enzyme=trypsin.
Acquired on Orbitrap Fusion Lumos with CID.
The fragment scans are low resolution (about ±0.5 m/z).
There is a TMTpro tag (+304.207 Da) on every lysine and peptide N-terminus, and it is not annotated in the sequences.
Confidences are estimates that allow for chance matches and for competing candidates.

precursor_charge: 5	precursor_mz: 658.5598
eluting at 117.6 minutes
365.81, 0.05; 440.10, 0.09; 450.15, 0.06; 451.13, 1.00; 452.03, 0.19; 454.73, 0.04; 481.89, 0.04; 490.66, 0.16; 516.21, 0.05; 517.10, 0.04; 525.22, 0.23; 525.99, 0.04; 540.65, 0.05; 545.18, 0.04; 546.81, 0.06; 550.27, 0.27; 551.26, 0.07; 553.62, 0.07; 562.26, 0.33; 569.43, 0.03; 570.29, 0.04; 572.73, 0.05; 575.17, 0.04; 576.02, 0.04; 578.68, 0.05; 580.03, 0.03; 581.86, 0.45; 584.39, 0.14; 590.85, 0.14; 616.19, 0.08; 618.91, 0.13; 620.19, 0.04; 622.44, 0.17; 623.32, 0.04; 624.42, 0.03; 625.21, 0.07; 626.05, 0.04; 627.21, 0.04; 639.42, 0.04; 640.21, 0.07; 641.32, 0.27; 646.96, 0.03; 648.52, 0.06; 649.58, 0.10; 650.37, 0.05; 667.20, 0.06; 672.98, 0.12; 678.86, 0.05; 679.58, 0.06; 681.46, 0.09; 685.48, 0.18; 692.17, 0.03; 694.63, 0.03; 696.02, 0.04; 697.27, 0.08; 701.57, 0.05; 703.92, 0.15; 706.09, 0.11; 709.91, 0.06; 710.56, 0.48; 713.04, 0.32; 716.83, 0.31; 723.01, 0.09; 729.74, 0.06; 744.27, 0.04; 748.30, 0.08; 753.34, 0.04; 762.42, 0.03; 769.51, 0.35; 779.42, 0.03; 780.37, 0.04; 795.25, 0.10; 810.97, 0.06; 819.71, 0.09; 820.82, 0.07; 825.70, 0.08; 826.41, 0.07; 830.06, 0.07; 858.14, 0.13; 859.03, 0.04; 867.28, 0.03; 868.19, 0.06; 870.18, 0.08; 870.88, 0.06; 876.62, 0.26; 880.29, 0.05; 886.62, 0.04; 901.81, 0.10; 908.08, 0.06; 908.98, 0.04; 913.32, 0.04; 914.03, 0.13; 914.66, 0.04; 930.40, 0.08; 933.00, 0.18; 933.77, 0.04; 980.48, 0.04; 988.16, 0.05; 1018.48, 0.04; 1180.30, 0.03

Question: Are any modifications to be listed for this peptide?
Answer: None.

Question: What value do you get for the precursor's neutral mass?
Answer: The calculation (m/z − 1.00728) × 5 returns 3287.763 Da.

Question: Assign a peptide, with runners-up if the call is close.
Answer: DLSQMTSITQNDIISTLQSLNMVK [very strong, 99%]

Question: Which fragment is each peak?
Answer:
| m/z | ion |
|---|---|
| 451.13 | y1 |
| 550.27 | y2 |
| 681.46 | y3 |
| 795.25 | y4 |
| 562.26 | y7++ |
| 618.91 | y8++ |
| 713.04 | y10++ |
| 769.51 | y11++ |
| 620.19 | b3 |
| 748.30 | b4 |
| 980.48 | b6 |
| 590.85 | b8++ |
| 641.32 | b9++ |
| 819.71 | b12++ |
| 876.62 | b13++ |
| 933.00 | b14++ |
| 452.03 | y1 isotope |
| 551.26 | y2 isotope |

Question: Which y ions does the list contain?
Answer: y1, y2, y3, y4, y7, y8, y10 and y11.

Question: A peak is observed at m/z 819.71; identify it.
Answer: The peak at m/z 819.71 belongs to b12++, i.e. the first 12 residues (DLSQMTSITQND), charge 2+.

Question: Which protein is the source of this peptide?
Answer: Histone acetyltransferase KAT8 (KAT8, Q9H7Z6), residues 384 to 407.

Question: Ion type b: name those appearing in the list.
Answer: b3, b4, b6, b8, b9, b12, b13 and b14.